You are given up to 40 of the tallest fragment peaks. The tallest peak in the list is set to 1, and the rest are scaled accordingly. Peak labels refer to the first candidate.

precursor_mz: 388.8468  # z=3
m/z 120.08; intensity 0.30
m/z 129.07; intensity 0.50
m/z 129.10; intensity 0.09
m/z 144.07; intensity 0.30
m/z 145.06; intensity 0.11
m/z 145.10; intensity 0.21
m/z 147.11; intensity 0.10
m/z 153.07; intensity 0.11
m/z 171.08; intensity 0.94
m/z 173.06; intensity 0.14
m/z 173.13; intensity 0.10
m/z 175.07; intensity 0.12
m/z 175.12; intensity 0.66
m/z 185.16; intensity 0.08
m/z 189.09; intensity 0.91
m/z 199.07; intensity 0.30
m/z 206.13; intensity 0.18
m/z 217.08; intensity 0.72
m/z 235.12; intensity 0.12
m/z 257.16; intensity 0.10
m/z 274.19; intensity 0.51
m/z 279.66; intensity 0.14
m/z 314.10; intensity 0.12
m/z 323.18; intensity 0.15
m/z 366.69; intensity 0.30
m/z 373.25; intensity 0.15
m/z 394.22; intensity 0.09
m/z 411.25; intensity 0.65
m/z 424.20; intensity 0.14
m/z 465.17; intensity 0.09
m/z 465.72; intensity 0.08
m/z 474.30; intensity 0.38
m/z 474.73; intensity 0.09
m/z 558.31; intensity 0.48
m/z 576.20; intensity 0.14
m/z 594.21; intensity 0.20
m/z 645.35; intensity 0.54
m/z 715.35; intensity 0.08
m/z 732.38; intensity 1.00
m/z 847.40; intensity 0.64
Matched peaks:
175.12  y1
274.19  y2
411.25  y3
206.13  y3(2+)
558.31  y4
279.66  y4(2+)
645.35  y5
323.18  y5(2+)
732.38  y6
366.69  y6(2+)
847.40  y7
424.20  y7(2+)
474.73  y8(2+)
217.08  b2
257.16  y2-17
394.22  y3-17
715.35  y6-17
465.72  y8-18(2+)
199.07  b2-18
189.09  a2
175.07  internal-SS
120.08  F immonium
Interpretation: TDTDSSFHVR
ID confidence: 0.99
PTMs: none; Mass error: -1.8 ppm; Backbone bonds with an ion: 8 of 9; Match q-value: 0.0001; Protein match: Uncharacterized protein (AXG93_2381s1380, A0A176VQ56); Protein positions: 11-20; Precursor neutral mass: 1163.519 Da; Order taken from the database: T1-D2
Likely also present: HPDDEVTVVR (3+), giving b2 235.12, y3 373.25, b4 465.17, y4 474.30, b5 594.21

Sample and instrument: Sample species: Marchantia polymorpha. Proteins were subjected to digestion with trypsin. Instrument: Orbitrap Exploris 480, HCD.